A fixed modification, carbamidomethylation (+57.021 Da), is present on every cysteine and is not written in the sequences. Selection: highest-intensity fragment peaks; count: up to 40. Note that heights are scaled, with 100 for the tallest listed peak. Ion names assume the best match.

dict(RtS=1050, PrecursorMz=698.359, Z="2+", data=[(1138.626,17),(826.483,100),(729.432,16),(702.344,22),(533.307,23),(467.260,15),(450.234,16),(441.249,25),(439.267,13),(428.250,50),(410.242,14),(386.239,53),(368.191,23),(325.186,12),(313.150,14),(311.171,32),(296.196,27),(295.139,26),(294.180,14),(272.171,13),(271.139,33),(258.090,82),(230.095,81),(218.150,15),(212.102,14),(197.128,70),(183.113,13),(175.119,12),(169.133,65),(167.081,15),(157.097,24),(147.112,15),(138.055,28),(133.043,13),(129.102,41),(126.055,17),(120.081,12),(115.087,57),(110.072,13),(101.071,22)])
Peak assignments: 147.112 [y1]; 218.150 [y2]; 386.239 [y4]; 533.307 [y5]; 729.432 [y7]; 826.483 [y8]; 1138.626 [y11]; 258.090 [b2]; 129.102 [y1-H2O]; 230.095 [a2]; 294.180 [internal PPV]; 295.139 [internal PSQ-H2O]; 313.150 [internal PSQ]; 441.249 [internal PPVF]; 101.071 [immonium Q]; 120.081 [immonium F]; 133.043 [immonium C(cam)]
Candidate sequences:
  PCPSQPPVFPAAK (prob. 99%)
Molecular formula: C64H98N16O17S
Intensity explained: 49%
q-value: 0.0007
Protein's organism: Homo sapiens
Order not shown by the fragments: P1-C2, P3-Q5, P7-V8, P10-A11

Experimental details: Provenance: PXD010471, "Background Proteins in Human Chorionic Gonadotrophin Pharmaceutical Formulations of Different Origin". Material from Homo sapiens was analysed. Formulations dissolved in 50 mM TEAB, reduced with DTT, alkylated with iodoacetamide, trypsin-digested overnight; LC-MS/MS on a Q Exactive. Digestion of the proteins employed trypsin. Acquisition: HCD on Q Exactive.